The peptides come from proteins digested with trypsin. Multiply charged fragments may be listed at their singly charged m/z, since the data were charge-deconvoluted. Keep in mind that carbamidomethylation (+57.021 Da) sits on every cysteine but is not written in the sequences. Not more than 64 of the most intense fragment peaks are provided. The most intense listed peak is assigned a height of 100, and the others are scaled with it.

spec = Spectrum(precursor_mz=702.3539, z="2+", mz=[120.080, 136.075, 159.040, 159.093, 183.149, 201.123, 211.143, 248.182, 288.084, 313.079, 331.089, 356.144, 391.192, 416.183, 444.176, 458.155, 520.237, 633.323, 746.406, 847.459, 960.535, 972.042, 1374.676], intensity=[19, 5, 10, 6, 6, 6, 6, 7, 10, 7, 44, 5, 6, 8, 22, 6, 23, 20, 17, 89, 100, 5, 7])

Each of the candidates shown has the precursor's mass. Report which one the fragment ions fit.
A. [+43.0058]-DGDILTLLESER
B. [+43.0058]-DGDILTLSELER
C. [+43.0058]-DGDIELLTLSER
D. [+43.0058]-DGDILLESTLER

Choose A, [+43.0058]-DGDILTLLESER. b and y ions matched: 9 for A, 7 for B, 5 for C and 5 for D.

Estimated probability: 0.85
Assignments: y(3) = 391.192; y(4) = 520.237; y(5) = 633.323; y(6) = 746.406; y(7) = 847.459; y(8) = 960.535; b(1) = 159.040; b(3) = 331.089; b(4) = 444.176; b(3)-H2O = 313.079